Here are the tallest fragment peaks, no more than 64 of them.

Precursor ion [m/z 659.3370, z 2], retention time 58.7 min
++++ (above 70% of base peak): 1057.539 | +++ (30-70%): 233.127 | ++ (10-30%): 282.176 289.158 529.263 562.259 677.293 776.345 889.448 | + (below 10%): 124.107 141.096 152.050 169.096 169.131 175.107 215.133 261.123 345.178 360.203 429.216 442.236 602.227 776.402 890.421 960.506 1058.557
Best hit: M[Oxidation]LPAIVDASDNR (prob. 0.99)
Formula: C54H92N16O20S; Monoisotopic mass: 1316.6395 Da; Intensity explained: 67%; Backbone bonds with an ion: 6 of 11; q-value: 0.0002; Species: Chlamydomonas reinhardtii; Residues whose order the peaks leave open: M1-L2, P3-A4, A8-D10, N11-R12
Peak assignments: 289.158 = y_2, 562.259 = y_5, 677.293 = y_6, 776.345 = y_7, 889.448 = y_8, 1057.539 = y_10, 529.263 = y_10^2, 261.123 = b_2, 429.216 = b_4, 169.096 = PA internal

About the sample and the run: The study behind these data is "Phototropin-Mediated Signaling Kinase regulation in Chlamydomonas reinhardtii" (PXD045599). Biological source: Chlamydomonas reinhardtii. Cleaved with trypsin. Acquisition was done on TripleTOF 5600.